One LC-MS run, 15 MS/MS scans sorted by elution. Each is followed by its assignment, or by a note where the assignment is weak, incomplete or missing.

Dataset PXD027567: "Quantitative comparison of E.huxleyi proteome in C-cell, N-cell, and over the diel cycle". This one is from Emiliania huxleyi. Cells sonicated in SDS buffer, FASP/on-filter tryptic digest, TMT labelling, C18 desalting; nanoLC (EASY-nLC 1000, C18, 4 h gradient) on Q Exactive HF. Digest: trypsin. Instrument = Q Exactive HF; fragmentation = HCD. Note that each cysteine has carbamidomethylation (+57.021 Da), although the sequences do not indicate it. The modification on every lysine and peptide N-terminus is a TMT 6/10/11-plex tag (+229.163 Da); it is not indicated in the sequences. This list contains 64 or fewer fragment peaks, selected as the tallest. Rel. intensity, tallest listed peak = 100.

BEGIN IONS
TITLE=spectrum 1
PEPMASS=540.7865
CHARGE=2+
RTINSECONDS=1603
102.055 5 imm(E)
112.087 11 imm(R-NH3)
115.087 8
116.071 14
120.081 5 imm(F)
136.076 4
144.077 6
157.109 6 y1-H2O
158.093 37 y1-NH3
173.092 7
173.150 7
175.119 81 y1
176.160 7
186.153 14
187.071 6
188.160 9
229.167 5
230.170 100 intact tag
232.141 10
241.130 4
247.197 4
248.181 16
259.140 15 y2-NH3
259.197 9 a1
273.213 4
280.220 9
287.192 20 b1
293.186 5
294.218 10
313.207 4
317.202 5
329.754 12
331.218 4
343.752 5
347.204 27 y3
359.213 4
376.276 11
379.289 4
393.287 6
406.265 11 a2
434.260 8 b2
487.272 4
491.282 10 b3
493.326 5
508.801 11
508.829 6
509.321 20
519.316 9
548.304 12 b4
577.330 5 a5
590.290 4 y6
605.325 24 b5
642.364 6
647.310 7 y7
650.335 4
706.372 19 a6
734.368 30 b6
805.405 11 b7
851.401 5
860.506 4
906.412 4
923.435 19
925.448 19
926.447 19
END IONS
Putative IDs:
#1 GFGGGEATR	near certain

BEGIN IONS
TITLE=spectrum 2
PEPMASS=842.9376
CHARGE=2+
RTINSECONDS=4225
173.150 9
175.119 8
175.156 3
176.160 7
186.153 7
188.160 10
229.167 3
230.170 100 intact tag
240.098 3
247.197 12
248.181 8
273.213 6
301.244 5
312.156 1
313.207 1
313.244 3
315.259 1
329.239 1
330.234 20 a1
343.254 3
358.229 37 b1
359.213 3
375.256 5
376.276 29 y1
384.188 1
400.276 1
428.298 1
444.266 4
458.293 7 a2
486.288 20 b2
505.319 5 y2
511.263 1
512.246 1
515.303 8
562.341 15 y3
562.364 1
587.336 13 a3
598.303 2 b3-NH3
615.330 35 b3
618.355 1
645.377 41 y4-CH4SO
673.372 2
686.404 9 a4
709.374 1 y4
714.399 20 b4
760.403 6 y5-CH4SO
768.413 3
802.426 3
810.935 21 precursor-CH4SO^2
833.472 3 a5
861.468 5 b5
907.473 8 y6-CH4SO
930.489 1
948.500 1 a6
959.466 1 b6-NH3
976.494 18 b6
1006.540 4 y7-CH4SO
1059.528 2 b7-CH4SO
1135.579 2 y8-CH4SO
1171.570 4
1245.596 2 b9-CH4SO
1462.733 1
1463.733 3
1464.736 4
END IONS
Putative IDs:
#1 QQEVFDM[+15.9949]GEK	near certain

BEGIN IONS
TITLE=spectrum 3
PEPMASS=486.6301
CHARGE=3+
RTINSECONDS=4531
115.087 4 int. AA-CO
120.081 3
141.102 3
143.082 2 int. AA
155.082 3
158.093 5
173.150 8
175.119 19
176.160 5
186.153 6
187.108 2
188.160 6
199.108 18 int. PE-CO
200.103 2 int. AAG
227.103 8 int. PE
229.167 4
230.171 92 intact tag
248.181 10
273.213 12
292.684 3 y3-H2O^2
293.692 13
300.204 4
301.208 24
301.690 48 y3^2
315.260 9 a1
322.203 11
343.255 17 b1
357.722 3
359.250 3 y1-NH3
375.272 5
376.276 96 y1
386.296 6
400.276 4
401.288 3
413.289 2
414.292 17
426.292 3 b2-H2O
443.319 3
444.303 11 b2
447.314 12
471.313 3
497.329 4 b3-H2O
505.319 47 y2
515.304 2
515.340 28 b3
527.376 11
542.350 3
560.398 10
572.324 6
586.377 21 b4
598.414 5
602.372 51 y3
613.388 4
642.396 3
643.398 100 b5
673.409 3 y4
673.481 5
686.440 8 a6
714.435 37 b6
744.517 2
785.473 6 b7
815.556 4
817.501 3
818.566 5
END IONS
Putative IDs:
#1 LTAAGAAAPEK	near certain

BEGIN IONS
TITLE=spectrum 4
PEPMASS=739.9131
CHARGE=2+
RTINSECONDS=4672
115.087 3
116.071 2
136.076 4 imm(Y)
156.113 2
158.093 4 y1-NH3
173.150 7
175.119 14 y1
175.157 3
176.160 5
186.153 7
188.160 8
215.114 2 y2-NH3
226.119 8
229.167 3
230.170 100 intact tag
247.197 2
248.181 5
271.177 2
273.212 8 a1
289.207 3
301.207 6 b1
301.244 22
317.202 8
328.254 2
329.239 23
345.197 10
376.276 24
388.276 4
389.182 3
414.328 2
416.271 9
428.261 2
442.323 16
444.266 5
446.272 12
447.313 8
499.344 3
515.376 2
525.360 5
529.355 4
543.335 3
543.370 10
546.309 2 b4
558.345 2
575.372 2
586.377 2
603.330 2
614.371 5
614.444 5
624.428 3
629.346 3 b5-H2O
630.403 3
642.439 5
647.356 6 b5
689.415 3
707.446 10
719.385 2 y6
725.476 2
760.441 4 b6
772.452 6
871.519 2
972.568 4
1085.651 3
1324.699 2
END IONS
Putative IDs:
#1 ASGTTLPQYVGR	very likely

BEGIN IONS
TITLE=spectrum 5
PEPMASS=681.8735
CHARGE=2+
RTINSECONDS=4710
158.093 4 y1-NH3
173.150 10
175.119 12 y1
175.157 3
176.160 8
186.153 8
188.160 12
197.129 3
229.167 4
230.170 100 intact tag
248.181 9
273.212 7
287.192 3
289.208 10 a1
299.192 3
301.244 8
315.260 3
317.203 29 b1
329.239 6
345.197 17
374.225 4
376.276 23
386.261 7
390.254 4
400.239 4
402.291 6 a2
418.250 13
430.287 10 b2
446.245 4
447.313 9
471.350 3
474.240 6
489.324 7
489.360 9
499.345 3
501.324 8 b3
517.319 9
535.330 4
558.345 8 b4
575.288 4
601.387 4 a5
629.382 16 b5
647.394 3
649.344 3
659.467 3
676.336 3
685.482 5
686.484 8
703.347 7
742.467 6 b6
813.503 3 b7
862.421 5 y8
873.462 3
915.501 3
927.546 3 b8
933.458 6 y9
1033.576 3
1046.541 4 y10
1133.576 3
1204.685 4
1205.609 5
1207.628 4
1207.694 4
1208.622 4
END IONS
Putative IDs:
#1 SLAGAIANCTR	near certain

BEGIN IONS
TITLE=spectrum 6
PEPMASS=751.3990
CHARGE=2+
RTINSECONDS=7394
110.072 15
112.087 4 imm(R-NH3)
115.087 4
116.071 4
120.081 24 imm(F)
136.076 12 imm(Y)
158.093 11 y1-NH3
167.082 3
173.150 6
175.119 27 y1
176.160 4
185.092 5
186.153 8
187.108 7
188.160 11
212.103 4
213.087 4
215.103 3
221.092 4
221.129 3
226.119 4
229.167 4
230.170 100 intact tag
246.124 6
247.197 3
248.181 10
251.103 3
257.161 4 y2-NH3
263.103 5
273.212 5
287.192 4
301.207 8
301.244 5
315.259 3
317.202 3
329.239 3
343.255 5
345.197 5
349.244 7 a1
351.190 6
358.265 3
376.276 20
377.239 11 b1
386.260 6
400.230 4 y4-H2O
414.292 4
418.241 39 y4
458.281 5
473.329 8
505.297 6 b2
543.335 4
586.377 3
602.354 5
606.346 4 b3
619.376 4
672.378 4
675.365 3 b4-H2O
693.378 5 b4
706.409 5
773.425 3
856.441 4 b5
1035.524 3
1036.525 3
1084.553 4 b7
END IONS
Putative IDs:
#1 FQTSYLDGSVR	near certain

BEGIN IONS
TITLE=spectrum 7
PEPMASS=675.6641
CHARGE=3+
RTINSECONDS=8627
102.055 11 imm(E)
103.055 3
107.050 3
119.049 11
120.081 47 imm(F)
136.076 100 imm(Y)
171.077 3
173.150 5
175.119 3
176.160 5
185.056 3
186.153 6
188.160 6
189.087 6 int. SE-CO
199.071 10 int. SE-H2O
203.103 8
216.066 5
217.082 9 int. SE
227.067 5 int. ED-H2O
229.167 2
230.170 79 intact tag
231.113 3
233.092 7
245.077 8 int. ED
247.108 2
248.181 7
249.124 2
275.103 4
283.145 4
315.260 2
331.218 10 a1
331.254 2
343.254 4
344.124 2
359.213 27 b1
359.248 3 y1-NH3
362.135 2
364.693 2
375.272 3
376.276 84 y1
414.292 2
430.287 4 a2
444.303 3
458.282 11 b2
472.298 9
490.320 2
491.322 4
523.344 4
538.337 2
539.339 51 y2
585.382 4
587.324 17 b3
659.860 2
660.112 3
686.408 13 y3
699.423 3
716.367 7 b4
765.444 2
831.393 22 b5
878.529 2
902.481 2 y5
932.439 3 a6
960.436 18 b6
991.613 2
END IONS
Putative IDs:
#1 EVEEDEYSEFYK	near certain

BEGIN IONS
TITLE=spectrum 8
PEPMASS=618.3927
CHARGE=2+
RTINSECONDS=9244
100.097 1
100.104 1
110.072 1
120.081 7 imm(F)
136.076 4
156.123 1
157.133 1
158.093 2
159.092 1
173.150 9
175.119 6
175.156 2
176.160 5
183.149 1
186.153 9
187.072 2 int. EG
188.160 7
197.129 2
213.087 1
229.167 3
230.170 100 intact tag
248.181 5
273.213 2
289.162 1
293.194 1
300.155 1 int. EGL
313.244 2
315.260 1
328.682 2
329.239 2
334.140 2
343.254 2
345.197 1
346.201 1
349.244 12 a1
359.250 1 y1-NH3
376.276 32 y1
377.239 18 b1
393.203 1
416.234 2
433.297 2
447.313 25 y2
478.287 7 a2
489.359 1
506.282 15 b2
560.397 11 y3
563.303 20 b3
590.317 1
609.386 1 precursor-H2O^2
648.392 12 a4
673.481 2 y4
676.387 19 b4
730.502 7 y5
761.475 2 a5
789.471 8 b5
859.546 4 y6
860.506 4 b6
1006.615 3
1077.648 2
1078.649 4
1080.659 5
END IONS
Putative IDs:
#1 FEGLIAK	near certain

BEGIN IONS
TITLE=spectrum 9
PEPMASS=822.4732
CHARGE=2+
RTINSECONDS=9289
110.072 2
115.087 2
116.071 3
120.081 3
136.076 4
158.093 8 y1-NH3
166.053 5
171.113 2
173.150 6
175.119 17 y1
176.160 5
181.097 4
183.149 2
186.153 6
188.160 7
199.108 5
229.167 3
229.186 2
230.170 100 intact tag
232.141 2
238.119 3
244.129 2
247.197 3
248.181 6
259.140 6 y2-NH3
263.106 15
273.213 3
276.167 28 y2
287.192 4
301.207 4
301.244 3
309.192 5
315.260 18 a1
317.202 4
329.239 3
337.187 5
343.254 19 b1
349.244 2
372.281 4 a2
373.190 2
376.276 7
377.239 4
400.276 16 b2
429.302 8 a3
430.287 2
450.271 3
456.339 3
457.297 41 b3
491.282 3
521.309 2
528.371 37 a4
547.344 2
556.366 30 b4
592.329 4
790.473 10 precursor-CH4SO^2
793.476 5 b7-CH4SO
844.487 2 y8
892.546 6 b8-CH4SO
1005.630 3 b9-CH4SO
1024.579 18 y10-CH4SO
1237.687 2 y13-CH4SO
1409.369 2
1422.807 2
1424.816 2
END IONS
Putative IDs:
#1 LGGVPM[+15.9949]GVIAVETR	near certain

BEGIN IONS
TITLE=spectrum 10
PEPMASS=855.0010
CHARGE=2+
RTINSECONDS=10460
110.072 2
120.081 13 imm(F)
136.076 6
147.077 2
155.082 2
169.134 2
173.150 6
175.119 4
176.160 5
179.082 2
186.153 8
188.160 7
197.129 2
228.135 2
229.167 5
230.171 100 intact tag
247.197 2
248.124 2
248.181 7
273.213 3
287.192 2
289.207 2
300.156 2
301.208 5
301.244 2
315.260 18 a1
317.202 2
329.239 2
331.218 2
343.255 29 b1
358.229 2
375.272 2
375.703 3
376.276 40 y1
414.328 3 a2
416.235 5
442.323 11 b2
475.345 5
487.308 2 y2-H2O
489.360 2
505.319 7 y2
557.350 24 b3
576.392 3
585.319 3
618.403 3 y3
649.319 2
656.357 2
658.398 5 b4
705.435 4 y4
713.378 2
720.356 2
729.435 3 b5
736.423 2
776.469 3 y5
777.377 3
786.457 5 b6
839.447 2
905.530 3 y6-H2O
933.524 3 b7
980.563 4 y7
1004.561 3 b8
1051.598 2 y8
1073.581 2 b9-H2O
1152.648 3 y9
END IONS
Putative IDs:
#1 LVDTAGFASIEK	near certain

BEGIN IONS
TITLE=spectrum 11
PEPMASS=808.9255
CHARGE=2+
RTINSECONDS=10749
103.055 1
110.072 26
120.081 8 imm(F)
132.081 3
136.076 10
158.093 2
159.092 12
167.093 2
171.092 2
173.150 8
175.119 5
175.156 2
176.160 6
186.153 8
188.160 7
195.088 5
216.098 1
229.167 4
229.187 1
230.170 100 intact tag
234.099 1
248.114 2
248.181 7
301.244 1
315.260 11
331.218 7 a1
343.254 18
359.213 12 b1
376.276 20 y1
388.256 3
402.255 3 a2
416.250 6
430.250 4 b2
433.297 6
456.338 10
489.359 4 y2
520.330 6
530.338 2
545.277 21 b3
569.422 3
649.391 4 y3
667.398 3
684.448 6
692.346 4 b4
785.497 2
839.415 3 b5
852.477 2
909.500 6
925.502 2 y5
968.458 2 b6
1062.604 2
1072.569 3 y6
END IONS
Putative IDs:
#1 EADFFECLK	near certain

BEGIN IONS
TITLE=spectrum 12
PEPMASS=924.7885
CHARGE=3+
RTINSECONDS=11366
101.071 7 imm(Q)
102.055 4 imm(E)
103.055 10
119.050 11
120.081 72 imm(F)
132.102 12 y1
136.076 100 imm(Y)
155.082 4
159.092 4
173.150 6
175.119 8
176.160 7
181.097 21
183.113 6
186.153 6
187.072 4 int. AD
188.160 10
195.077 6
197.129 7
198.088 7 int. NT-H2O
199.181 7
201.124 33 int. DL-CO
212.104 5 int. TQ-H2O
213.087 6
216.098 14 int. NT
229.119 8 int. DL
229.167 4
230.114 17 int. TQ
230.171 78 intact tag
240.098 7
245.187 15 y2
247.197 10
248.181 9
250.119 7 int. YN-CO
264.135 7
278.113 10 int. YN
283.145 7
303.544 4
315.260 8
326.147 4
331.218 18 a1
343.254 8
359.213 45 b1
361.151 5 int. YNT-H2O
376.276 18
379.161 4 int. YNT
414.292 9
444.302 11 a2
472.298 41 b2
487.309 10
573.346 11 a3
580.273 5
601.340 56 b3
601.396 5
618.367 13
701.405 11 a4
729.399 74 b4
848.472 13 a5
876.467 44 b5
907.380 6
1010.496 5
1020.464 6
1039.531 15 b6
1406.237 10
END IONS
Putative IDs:
#1 EIEQFYNTQIEEM[+15.9949]PMNVADLI	toss-up
#2 EIEQFYNTQIEEMPM[+15.9949]NVADLI	long shot

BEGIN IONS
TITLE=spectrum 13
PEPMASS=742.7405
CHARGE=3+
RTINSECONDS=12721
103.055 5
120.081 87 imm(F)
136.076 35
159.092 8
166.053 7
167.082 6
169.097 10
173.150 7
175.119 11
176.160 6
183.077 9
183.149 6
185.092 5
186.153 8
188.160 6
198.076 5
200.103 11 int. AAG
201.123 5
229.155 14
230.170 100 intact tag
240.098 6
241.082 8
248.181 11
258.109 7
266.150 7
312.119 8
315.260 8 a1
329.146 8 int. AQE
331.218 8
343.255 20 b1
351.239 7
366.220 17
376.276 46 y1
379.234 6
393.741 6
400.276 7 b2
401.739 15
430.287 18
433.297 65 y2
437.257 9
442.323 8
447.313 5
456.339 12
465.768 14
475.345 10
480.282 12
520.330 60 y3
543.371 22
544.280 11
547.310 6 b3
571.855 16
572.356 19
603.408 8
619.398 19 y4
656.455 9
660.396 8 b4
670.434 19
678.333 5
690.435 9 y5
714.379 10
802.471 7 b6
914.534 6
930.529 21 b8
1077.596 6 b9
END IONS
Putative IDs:
#1 LGM[+15.9949]LAAAGFMAQEAVSGK	near certain

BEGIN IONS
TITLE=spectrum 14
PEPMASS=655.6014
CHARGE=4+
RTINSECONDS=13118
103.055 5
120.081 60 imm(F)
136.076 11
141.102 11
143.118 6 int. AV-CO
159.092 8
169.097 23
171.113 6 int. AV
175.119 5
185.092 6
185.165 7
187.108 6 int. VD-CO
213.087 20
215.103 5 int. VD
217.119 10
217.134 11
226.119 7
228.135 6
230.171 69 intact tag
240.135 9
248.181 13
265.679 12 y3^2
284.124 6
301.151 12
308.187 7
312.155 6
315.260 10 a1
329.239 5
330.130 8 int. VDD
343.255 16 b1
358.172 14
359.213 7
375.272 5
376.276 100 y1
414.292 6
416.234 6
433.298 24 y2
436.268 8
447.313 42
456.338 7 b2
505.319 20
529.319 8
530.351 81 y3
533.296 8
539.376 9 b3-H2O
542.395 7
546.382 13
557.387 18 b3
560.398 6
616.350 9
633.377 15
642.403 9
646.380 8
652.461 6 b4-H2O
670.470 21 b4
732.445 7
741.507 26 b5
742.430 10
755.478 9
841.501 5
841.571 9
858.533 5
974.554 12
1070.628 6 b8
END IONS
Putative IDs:
#1 IITLAVDDVANDDM[+15.9949]NPFPGK	very likely

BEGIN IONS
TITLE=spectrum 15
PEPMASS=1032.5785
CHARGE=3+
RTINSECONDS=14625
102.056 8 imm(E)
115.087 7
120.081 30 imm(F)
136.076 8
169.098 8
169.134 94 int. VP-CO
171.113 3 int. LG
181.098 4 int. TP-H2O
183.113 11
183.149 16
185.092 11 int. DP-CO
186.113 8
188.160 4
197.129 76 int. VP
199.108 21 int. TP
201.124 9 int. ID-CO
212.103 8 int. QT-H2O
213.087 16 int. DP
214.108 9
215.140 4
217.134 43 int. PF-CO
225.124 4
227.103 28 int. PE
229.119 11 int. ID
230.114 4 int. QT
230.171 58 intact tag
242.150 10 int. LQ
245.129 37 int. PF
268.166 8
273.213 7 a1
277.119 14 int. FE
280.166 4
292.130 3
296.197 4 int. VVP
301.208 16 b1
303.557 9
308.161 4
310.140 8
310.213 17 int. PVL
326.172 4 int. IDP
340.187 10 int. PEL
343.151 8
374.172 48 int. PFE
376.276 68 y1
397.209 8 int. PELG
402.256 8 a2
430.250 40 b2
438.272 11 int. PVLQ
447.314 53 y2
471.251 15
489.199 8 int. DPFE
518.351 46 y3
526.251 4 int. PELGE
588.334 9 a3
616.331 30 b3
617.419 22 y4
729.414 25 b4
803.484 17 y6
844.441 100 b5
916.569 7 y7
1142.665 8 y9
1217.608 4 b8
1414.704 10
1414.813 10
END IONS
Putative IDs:
#1 AEWIDPFEVVPVLQTPELGEVAAK	near certain